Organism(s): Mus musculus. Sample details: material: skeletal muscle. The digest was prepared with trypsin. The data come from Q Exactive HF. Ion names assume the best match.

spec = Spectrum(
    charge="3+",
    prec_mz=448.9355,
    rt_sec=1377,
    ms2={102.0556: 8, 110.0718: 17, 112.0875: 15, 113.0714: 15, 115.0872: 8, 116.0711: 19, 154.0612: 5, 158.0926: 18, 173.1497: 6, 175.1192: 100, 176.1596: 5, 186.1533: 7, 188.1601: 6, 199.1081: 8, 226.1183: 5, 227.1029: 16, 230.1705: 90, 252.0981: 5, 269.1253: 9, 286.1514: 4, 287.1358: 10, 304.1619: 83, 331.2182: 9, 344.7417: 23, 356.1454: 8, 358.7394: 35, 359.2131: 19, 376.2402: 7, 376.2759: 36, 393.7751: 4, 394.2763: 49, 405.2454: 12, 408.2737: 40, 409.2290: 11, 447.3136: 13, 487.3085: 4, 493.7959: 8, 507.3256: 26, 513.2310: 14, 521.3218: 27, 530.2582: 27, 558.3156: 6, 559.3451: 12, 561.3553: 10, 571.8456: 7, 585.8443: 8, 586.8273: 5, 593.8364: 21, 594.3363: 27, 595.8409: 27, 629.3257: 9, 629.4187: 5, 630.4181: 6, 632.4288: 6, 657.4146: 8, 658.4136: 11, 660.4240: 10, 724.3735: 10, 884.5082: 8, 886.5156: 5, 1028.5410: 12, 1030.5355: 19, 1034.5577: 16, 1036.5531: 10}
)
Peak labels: y1 at 175.1192; y2 at 304.1619; y4 at 530.2582; y5 at 629.3257; y6 2+ at 493.7959; b1 at 359.2131; b2 2+ at 358.7394; b3 2+ at 408.2737; b5 2+ at 521.3218; b6 2+ at 585.8443; y1-NH3 at 158.0926; y2-H2O at 286.1514; y2-NH3 at 287.1358; y4-NH3 at 513.2310; a1 at 331.2182; internal PEE at 356.1454; immonium E at 102.0556; immonium R-NH3 at 112.0875; cleaved tag at 230.1705
Putative peptide: (+229.16)-EK(+229.16)VPEER - high, 99%
Modified residues: a TMT 6/10/11-plex tag on the N-terminus and a TMT 6/10/11-plex tag on K2 | Theoretical neutral mass: 1343.7815 Da | Intensity explained: 49% | Backbone bonds with an ion: 5 of 6 | Measured neutral mass: 1343.785 Da | Order not shown by the fragments: P4-E5